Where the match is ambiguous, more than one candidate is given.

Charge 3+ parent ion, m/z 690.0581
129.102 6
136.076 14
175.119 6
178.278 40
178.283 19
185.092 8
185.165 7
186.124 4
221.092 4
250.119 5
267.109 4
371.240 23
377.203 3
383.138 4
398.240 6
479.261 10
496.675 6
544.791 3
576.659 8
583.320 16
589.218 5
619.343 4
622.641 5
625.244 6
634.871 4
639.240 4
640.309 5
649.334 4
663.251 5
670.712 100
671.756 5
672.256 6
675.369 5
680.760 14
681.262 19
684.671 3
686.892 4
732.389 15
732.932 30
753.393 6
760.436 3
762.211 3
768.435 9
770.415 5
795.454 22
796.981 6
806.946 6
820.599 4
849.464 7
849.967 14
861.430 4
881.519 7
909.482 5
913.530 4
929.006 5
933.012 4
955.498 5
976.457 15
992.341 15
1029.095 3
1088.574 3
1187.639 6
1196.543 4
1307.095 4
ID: LVEHPAIAEAGVIGKPDPVR (prob. 0.90)
Mods: none
Error: +2.3 ppm
Protein: Acetyl-coenzyme A synthetase (acsA, P39062)
Organism: Bacillus subtilis
Order not shown by the fragments: L1-H4, P5-I7, E9-G11, G14-K15, P16-D17, P18-V19
Identified fragments: y1 175.119, a2 185.165, y3^2+ 186.124, y3 371.240, b4 479.261, b11^2+ 544.791, y5 583.320, y12^2+ 619.343, b7 760.436, y7 768.435, y16^2+ 795.454, b17^2+ 849.464, b17^2+ M+1 849.967, y8 881.519, b11 1088.574, b12 1187.639

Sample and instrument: The biological source of the sample is Bacillus subtilis subsp. subtilis str. 168. The protein sample was treated with trypsin for digestion. Which instrument? Orbitrap Fusion Lumos.